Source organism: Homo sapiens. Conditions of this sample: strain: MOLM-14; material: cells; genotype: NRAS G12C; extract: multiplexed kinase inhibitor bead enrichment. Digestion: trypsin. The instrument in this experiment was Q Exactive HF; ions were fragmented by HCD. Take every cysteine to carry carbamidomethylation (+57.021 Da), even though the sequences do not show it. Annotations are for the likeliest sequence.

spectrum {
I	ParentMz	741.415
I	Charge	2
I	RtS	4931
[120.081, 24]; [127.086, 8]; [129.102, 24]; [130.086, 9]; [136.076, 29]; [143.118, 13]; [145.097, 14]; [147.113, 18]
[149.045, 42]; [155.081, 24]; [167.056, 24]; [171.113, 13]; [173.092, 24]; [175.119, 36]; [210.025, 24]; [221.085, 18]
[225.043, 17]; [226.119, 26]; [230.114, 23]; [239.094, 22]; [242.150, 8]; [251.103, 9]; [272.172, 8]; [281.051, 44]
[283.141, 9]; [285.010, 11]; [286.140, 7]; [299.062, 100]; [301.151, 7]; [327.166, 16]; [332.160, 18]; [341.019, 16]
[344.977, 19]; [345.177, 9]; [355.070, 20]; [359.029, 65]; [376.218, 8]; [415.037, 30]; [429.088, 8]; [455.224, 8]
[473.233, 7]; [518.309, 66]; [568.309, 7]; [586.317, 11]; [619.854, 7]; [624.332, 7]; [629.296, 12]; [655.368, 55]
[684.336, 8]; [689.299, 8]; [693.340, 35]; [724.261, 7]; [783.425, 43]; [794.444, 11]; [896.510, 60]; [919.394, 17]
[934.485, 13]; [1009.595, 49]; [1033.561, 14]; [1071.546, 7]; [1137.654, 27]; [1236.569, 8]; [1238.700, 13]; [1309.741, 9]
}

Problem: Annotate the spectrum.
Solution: 518.309 (y4), 896.510 (y7), 655.368 (y5), 1009.595 (y8), 783.425 (y6), 175.119 (y1), 1137.654 (y9), 226.119 (b3-H2O), 155.081 (b2-H2O), 120.081 (imm F), 173.092 (b2), 327.166 (b4-H2O), 145.097 (a2), 1238.700 (y10), 586.317 (b6), 1309.741 (y11), 283.141 (ATQ-H2O internal), 345.177 (b4), 455.224 (b5-H2O), 619.854 (y10(2+)), 473.233 (b5), 568.309 (b6-H2O), 301.151 (ATQ internal)

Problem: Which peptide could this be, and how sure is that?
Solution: ATATQLLQHPFVR
Match confidence: near certain, 99%
Other candidates: nothing close

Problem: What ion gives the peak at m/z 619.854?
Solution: The signal at m/z 619.854 is annotated y10(2+): the last 10 residues (TQLLQHPFVR), charge 2+.

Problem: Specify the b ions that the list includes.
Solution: b2, b4, b5 and b6.